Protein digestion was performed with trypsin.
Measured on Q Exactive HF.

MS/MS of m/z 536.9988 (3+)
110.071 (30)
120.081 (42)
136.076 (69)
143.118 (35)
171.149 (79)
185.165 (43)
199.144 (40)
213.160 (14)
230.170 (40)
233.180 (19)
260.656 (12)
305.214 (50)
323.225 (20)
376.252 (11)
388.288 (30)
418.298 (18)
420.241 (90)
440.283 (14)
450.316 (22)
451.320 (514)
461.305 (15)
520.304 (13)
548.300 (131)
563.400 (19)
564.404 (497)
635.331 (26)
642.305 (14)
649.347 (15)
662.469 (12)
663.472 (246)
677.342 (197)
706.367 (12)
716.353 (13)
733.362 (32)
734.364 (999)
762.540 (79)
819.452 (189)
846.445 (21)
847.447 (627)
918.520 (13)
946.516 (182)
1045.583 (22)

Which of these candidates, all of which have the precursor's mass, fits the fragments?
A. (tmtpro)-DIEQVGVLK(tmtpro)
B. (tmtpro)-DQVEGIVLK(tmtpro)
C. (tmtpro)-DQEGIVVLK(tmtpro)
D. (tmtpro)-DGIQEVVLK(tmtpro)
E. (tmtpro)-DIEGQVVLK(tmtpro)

C, which is (tmtpro)-DQEGIVVLK(tmtpro).

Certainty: confident
Labelled peaks:
y1: 451.320
y2: 564.404
y3: 663.472
y4: 762.540
b1: 420.241
b2: 548.300
b3: 677.342
b4: 734.364
b5: 847.447
b6: 946.516
b7: 1045.583
b4-18: 716.353
a2: 520.304
a3: 649.347
a4: 706.367
a5: 819.452
a6: 918.520
internal-VV-28: 171.149
internal-IV-28: 185.165
internal-VV: 199.144
internal-IV: 213.160
whole tag: 305.214